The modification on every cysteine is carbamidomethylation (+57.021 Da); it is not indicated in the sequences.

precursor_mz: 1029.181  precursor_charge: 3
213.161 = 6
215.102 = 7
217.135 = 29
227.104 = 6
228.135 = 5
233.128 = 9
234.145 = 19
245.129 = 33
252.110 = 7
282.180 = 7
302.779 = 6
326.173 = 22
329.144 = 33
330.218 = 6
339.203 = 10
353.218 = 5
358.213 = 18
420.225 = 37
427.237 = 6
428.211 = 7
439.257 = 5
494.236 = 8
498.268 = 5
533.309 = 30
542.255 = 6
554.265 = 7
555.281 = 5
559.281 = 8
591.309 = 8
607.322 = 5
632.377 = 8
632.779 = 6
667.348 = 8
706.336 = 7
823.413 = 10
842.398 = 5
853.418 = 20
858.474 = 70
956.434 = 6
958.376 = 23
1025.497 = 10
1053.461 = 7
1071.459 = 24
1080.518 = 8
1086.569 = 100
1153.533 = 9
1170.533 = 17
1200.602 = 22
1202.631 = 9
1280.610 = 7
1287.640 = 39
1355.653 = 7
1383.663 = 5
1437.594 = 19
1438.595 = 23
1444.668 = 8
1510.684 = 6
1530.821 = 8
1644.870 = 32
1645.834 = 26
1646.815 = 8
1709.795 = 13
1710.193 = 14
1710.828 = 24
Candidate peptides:
1. DVNADEGQELVLSAPFISNPMPEVIWSK (0.99)
PTMs: none
Explained intensity: 59%
Backbone bonds with an ion: 13 of 27
Protein match: Protein Obscurin (Obsc, A8DYP0)
Position in protein: 2527-2554
Measured neutral mass: 3084.521 Da
Fragment annotation: [(234.145, "y(2)"), (420.225, "y(3)"), (533.309, "y(4)"), (632.377, "y(5)"), (858.474, "y(7)"), (1086.569, "y(9)"), (1200.602, "y(10)"), (1287.640, "y(11)"), (215.102, "b(2)"), (329.144, "b(3)"), (958.376, "b(9)"), (1071.459, "b(10)"), (1170.533, "b(11)"), (213.161, "LV internal"), (217.135, "PF-CO internal"), (227.104, "PE internal"), (245.129, "PF internal"), (326.173, "PEV internal"), (358.213, "PFI internal"), (428.211, "GQEL internal"), (439.257, "PEVI internal"), (554.265, "PMPEV internal"), (667.348, "PMPEVI internal")]

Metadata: The specimen is from Drosophila melanogaster. Conditions of this sample: material: flight muscle. Digest: trypsin. Note that the data were acquired on Q Exactive HF with HCD fragmentation.